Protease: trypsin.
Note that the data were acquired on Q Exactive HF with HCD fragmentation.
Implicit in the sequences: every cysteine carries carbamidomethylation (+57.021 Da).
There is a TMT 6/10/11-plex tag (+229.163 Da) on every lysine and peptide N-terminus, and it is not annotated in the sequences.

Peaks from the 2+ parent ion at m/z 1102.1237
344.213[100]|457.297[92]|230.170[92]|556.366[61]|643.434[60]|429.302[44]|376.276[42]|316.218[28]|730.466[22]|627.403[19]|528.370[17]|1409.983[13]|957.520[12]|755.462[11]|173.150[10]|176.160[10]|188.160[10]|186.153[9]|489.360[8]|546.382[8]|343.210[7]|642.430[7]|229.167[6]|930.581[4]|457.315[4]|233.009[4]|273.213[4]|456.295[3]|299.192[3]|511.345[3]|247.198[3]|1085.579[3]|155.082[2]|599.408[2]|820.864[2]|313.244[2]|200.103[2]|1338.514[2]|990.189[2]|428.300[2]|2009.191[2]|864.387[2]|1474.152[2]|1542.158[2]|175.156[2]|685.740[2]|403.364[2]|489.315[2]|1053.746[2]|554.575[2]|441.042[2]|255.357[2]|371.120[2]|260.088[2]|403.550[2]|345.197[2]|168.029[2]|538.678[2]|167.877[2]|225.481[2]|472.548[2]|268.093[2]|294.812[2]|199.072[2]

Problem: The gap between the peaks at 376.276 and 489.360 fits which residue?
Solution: Gap of 113.084 observed, consistent with residue mass 113.084 for leucine or isoleucine (L/I).

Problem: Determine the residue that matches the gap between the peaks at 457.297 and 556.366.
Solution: A gap of 99.069 fits valine (V), residue mass 99.068.

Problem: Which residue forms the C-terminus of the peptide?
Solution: The residue is lysine (K).

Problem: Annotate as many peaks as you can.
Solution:
y1 +K: 376.276
y2 +L: 489.360
y3 +G: 546.382
y4 +P: 643.434
y5 +S: 730.466
y7 +SI: 930.581
b1 +N: 344.213
b2 +L: 457.297
b3 +V: 556.366
b4 +A: 627.403
b5 +Q: 755.462
b7 +SD: 957.520
b9 +GA: 1085.579
a1: 316.218
a2: 429.302
a3: 528.370
a4: 599.408
internal-PG: 155.082
internal-AQ: 200.103
internal-SDG: 260.088
cleaved tag: 230.170

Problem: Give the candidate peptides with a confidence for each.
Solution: {"NLVAQSDGATSSISPGLK": "99%"}

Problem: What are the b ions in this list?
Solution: b1, b2, b3, b4, b5, b7 and b9.